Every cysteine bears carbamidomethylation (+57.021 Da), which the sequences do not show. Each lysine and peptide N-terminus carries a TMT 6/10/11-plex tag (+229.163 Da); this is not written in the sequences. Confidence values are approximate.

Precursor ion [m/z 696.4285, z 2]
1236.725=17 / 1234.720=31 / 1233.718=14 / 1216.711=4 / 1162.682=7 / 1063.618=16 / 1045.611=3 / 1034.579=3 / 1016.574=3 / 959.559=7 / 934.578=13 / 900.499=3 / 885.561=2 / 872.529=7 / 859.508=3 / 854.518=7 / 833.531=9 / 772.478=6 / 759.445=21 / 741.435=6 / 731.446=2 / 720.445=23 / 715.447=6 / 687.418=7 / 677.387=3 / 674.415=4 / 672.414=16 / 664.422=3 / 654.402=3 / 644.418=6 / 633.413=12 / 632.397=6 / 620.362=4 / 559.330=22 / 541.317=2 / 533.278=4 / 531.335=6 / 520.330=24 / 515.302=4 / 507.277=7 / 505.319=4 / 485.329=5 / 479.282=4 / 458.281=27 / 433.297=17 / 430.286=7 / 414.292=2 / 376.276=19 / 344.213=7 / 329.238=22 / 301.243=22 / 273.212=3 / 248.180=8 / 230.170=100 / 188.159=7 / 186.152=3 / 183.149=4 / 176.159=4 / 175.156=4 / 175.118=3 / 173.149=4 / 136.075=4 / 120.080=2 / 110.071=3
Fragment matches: 376.276 is y1 +K; 433.297 is y2 +G; 520.330 is y3 +S; 633.413 is y4 +L; 720.445 is y5 +S; 833.531 is y6 +L; 934.578 is y7 +T; 1063.618 is y8 +E; 329.238 is b1 +V; 458.281 is b2 +E; 559.330 is b3 +T; 672.414 is b4 +L; 759.445 is b5 +S; 872.529 is b6 +L; 959.559 is b7 +S; 1016.574 is b8 +G; 1045.611 is y8-H2O; 541.317 is b3-H2O; 654.402 is b4-H2O; 741.435 is b5-H2O; 854.518 is b6-H2O; 301.243 is a1; 430.286 is a2; 531.335 is a3; 644.418 is a4; 731.446 is a5; 687.418 is precursor-H2O 2+; 230.170 is intact tag
First choice: VETLSLSGK, very high
Mods: only the fixed ones; Monoisotopic mass: 1390.8437 Da; Precursor mass error: -0.9 ppm; Share of listed intensity explained: 68%; Bond coverage: 8 of 8; Species: Mus musculus; Observed mass: 1390.842 Da; Order taken from the database: none

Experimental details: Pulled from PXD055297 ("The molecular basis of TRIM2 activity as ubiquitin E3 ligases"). The study covers Homo sapiens and Mus musculus. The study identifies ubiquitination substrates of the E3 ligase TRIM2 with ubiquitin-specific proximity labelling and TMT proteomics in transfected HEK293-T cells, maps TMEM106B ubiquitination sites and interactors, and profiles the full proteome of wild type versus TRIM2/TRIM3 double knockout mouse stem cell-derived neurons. Experimental condition: method: TMT isobaric labelling, high pH reversed-phase fractionation, nanoLC-MS/MS DDA; fraction: fraction 3. Protein cleavage by trypsin. Note that fragmentation was by HCD.